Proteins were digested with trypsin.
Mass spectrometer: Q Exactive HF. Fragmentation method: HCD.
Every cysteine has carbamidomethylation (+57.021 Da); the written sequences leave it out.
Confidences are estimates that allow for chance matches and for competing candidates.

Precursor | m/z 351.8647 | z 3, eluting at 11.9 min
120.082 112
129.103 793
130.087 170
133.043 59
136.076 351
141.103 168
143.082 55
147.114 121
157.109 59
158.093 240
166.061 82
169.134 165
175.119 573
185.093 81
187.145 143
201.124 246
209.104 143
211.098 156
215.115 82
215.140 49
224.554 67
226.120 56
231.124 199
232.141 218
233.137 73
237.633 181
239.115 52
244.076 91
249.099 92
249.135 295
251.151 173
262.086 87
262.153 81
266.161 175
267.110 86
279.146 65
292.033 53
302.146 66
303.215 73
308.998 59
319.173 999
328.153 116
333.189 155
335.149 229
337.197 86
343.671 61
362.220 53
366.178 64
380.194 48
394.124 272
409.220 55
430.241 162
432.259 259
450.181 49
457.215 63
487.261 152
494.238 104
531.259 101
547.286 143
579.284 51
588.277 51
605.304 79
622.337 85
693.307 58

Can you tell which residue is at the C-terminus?
R, that is, arginine.

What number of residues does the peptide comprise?
It contains 9 residues.

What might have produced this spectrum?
{"KHLQDLSGR": 0.99}

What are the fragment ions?
mz,ion
157.11,y1-H2O+
158.09,y1-NH3+
175.12,y1+
215.12,y2-NH3+
232.14,y2+
249.14,b2-NH3+
266.16,b2+
302.15,y3-NH3+
319.17,y3+
362.22,b3-NH3+
432.26,y4+
494.24,int. HLQD
547.29,y5+
605.30,b5-NH3+
622.34,b5+

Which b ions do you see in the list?
b2 and b5.

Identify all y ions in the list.
y1, y2, y3, y4 and y5.